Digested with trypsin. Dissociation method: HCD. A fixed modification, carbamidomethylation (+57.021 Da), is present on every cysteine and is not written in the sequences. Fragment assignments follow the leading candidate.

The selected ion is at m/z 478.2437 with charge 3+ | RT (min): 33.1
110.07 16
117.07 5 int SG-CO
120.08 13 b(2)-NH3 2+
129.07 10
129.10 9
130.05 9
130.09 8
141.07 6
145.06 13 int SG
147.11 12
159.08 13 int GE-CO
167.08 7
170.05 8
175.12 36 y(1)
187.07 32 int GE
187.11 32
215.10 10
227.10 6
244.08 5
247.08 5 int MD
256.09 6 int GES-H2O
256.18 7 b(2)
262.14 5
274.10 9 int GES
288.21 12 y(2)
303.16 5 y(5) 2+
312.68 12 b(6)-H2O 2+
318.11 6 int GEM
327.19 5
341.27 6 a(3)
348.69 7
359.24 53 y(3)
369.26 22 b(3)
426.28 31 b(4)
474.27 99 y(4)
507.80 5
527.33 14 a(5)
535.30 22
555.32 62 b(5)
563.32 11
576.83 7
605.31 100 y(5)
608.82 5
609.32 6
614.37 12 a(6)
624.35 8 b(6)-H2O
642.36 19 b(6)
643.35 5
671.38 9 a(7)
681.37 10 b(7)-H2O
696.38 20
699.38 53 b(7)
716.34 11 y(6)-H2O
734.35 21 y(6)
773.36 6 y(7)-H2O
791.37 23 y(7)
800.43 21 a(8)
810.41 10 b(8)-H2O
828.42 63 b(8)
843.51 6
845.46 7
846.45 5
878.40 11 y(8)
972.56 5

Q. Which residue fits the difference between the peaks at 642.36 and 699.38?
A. Here the gap is 57.02, a match for glycine (G) with its residue mass of 57.02.

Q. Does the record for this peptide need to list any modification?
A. No, there is none to report.

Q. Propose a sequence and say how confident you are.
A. RVLGESGEMDALR - very high, 99%

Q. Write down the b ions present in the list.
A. b2, b3, b4, b5, b6, b7 and b8.

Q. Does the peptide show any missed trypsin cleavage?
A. It contains 1, located after R1.

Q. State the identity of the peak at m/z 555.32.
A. The signal at m/z 555.32 corresponds to b(5), namely the first 5 residues (RVLGE), charge 1+.